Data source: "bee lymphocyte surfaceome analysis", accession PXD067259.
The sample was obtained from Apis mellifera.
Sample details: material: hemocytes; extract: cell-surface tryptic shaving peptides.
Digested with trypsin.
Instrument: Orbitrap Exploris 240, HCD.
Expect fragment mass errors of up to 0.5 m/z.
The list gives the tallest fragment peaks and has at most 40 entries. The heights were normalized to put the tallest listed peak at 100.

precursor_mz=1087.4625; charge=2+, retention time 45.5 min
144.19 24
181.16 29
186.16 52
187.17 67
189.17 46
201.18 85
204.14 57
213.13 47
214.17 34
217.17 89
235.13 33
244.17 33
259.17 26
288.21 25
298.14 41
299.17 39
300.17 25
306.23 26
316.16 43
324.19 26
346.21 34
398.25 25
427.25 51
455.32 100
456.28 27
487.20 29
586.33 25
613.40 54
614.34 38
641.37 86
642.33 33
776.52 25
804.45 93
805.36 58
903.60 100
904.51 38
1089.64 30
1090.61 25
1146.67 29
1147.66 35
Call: AFVHWYVGEGMEEGEFSEA
Confidence in the match: fairly high
Theoretical neutral mass: 2172.9099 Da; Precursor mass error: +0.3 ppm; Bond coverage: 7 of 18; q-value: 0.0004; Observed mass: 2172.910 Da; Cleavage: one end was not made by the enzyme
Assignments: 201.18: b2-H2O, 288.21: y3-H2O, 306.23: y3, 455.32: b4, 456.28: b4 13C, 641.37: b5, 642.33: b5 13C, 776.52: a6, 804.45: b6, 805.36: b6 13C, 903.60: b7, 904.51: b7 13C, 1089.64: b9, 1090.61: b9 13C, 1146.67: b10